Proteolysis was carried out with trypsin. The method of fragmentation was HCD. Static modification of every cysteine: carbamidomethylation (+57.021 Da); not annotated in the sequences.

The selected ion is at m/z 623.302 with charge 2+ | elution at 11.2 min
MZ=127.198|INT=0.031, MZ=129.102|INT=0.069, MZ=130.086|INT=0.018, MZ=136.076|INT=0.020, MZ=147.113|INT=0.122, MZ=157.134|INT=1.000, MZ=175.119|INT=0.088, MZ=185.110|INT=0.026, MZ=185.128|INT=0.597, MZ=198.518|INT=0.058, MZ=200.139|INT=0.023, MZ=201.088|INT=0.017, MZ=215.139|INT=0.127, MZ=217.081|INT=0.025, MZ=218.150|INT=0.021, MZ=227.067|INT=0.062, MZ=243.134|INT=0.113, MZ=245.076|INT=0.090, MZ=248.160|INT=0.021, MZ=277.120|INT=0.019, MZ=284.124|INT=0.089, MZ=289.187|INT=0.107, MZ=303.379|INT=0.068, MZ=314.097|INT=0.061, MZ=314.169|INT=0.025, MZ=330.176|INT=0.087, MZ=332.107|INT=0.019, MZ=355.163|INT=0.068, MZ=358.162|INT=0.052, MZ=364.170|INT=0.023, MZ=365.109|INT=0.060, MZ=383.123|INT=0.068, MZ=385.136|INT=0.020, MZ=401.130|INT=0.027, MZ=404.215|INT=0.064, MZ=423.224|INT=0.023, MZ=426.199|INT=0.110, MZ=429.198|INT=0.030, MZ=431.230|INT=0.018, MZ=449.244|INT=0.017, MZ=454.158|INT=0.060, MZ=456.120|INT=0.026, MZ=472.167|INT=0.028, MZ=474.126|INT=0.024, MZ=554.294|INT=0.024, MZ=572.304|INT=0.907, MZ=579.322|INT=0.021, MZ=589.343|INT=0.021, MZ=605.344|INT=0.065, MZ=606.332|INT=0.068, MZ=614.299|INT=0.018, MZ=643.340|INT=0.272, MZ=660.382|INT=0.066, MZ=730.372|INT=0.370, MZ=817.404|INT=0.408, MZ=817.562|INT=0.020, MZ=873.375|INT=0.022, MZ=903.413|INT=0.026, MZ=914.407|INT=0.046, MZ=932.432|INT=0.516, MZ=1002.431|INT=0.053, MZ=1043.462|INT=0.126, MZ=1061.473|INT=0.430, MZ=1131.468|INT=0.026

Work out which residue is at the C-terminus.
K, that is, lysine.

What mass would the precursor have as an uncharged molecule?
With 1.00728 as the proton mass, (m/z − 1.00728) × 2 = 1244.589 Da.

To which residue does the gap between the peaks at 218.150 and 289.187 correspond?
Taking the difference yields 71.037, in agreement with alanine (A), residue mass 71.037.

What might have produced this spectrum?
ALEDSSAPADAAK - very high

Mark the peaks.
- 129.10: y1-H2O
- 130.09: y1-NH3
- 147.11: y1
- 157.13: a2
- 185.13: b2
- 200.14: y2-H2O
- 215.14: int. LE-CO
- 217.08: int. ED-CO
- 218.15: y2
- 227.07: int. ED-H2O
- 243.13: int. LE
- 245.08: int. ED
- 284.12: int. PAD
- 289.19: y3
- 314.10: int. EDS-H2O
- 314.17: b3
- 332.11: int. EDS
- 355.16: int. APAD
- 358.16: int. LED
- 404.22: y4
- 426.20: int. PADAA
- 429.20: b4
- 554.29: y6-H2O
- 572.30: y6
- 614.30: precursor-H2O++
- 643.34: y7
- 730.37: y8
- 817.40: y9
- 932.43: y10
- 1043.46: y11-H2O
- 1061.47: y11

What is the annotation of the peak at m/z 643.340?
m/z 643.340 is assigned as y7, that is, the last 7 residues (APADAAK), charge 1+.

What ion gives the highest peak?
The signal at m/z 157.134 corresponds to a2, namely the first 2 residues (AL), charge 1+, minus CO.

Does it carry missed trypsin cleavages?
Missed sites: 0.